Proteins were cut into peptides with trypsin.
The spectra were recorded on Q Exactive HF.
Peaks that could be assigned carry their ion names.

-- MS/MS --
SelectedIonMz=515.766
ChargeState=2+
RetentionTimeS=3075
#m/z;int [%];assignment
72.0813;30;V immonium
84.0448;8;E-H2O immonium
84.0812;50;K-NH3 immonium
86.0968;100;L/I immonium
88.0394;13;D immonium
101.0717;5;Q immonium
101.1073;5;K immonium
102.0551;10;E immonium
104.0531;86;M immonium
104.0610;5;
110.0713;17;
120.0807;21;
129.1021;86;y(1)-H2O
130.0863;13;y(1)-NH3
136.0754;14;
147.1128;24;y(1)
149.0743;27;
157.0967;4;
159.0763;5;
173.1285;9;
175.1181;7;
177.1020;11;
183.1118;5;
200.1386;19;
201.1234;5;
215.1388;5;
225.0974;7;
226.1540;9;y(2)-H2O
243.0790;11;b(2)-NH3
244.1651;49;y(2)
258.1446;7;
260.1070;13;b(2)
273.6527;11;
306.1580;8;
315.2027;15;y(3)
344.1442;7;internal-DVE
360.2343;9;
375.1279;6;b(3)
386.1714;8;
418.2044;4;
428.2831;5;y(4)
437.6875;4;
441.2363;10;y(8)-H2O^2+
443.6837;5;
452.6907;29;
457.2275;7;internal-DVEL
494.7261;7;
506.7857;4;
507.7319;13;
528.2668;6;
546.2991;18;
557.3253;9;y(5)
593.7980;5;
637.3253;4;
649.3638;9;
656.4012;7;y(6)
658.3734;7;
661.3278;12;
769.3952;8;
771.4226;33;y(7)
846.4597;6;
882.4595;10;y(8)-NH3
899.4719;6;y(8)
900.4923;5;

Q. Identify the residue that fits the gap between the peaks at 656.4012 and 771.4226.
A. Subtraction gives 115.0214, which matches the residue mass of aspartate (D) (115.0269).

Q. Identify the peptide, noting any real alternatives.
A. {"MQDVELAPK": "99%"}

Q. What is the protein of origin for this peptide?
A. DUF421 domain-containing protein (BATR1942_01155, A0ABN3Z5F6), residues 157 to 165.